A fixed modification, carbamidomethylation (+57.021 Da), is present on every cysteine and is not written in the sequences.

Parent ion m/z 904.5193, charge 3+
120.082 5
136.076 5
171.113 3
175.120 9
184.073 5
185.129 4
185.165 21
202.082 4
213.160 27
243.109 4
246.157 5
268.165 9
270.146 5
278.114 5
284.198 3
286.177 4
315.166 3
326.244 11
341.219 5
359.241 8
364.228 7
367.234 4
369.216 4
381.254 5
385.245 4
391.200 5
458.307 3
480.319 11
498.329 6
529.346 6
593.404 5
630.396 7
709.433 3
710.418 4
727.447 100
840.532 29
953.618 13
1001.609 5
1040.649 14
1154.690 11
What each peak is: y1 +R at 175.12 | y2 +A at 246.16 | y3 +L at 359.24 | y4 +V at 458.31 | y5 +A at 529.35 | y6 +T at 630.40 | y7 +P at 727.45 | y7++ at 364.23 | y8 +L at 840.53 | y9 +L at 953.62 | y10 +S at 1040.65 | y11 +N at 1154.69 | b2 +LV at 213.16 | b3 +I at 326.24 | b5 +AT at 498.33 | b9 at 1001.61 | y7-H2O at 709.43 | y7-NH3 at 710.42 | b5-H2O at 480.32 | b6-H2O at 593.40 | a2 at 185.17 | int AV at 171.11 | int SN-H2O at 184.07 | int IA at 185.13 | int SN at 202.08 | int NQ at 243.11 | int IAT-H2O at 268.17 | int PTA at 270.15 | int YN at 278.11 | int VIA at 284.20 | int IAT at 286.18 | int LSN at 315.17 | int NLL at 341.22 | int PTAV at 369.22 | int VIAT at 385.25 | int LYN at 391.20 | imm Y at 136.08
Potential peptides:
1) LVIATLYNLLSNNQNSLLPTAVLAR (very strong)
Modified residues: none
Bond coverage: 15 of 24
Taxon: Neurospora crassa
Neutral mass: 2710.536 Da
Order not shown by the fragments: L1-V2, A4-T5, L6-L9, L10-Q14

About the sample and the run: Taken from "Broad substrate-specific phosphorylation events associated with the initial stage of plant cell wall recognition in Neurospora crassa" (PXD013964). The sample comes from Neurospora crassa. The sample: strain: FGSC 2489; genotype: wild type; medium: Vogel's salts, pre-grown on 2% sucrose; treatment: cellobiose; dose: 0.5%; time: 2 minute. Protease for the digest: trypsin. Analysis was carried out on Q Exactive.